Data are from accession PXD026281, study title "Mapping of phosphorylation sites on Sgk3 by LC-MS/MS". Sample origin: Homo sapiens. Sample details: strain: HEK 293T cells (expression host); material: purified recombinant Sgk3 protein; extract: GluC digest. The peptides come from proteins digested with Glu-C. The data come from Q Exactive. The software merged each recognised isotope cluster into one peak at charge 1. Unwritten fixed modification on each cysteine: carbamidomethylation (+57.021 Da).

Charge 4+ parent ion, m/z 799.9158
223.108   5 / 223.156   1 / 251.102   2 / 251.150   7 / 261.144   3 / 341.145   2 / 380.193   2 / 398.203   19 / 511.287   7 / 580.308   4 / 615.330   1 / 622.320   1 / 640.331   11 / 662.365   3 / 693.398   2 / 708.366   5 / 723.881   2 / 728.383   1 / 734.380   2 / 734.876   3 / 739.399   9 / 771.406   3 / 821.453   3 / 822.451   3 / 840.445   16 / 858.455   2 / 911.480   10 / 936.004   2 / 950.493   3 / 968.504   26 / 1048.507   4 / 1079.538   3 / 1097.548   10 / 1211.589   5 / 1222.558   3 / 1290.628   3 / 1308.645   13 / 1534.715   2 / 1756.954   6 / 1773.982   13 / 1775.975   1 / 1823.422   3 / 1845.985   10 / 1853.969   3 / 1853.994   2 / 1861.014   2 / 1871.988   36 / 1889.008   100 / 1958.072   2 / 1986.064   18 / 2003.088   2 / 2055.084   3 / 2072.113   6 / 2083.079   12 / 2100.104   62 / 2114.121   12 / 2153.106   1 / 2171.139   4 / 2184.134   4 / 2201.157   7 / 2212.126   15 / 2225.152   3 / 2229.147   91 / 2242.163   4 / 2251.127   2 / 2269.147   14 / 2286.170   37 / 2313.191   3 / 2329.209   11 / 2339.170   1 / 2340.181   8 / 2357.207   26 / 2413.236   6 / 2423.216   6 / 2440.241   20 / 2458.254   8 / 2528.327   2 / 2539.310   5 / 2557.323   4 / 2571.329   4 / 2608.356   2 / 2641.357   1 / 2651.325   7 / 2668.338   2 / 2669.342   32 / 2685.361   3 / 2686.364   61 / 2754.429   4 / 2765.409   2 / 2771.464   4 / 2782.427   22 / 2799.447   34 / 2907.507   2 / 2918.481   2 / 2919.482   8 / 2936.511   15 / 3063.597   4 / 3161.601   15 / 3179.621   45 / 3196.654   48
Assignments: 261.144 = y2 | 398.203 = y3 | 511.287 = y4 | 640.331 = y5 | 739.399 = y6 | 840.445 = y7 | 911.480 = y8 | 968.504 = y9 | 1097.548 = y10 | 1211.589 = y11 | 1308.645 = y12 | 1889.008 = b17 | 1986.064 = b18 | 2100.104 = b19 | 2229.147 = b20 | 2286.170 = b21 | 2357.207 = b22 | 2458.254 = b23 | 2557.323 = b24 | 2686.364 = b25 | 2799.447 = b26 | 2936.511 = b27 | 380.193 = y3-H2O | 622.320 = y5-H2O | 950.493 = y9-H2O | 1079.538 = y10-H2O | 1290.628 = y12-H2O | 3063.597 = y28-H2O | 1756.954 = b16-H2O | 1871.988 = b17-NH3 | 936.004 = b17-H2O²⁺ | 2083.079 = b19-NH3 | 2212.126 = b20-NH3 | 2269.147 = b21-NH3 | 2340.181 = b22-NH3 | 2440.241 = b23-H2O | 2539.310 = b24-H2O | 2668.338 = b25-H2O | 2669.342 = b25-NH3 | 2782.427 = b26-NH3 | 2918.481 = b27-H2O | 2919.482 = b27-NH3 | 1861.014 = a17 | 1958.072 = a18 | 2072.113 = a19 | 2201.157 = a20 | 2329.209 = a22 | 2771.464 = a26 | 3196.654 = precursor | 223.108 = int(YS-CO) | 223.156 = int(IH-CO) | 251.102 = int(YS) | 251.150 = int(IH) | 341.145 = int(PNE)
ID: DGGIIRRTKRKGEGYSNPNEGATVEIHLE (confidence 90%)
Elemental formula: C135H222N44O46
Calculated monoisotopic mass: 3195.6385 Da
Precursor mass error: -1.4 ppm
Share of listed intensity explained: 81%
Taxon: Homo sapiens
Measured neutral mass: 3195.634 Da